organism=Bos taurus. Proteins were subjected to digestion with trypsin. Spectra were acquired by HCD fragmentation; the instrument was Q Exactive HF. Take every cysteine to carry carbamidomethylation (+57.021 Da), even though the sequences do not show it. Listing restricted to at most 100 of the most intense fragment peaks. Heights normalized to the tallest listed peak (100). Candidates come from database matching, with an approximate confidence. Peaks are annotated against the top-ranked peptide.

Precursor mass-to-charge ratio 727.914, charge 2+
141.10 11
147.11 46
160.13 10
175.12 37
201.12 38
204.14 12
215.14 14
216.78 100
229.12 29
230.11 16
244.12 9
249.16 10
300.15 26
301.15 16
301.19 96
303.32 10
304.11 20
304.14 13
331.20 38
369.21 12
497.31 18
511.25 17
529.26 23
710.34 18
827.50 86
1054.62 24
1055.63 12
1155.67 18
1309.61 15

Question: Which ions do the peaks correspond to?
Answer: 147.11 -> y1 +K; 331.20 -> y3 +PS; 827.50 -> y8; 1054.62 -> y11 +GAV; 1155.67 -> y12 +T; 229.12 -> b2 +DL; 300.15 -> b3 +A; 529.26 -> b6 +TGA; 511.25 -> b6-H2O; 201.12 -> a2; 230.11 -> int. ATG; 369.21 -> int. PASL; 497.31 -> int. PASLK

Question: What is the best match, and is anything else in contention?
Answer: DLATGAVPASLKPSK [very high]

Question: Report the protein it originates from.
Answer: Microtubule associated protein 1A (MAP1A, A0A3Q1M9Z4), residues 536 to 550.

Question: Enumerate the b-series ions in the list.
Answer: b2, b3 and b6.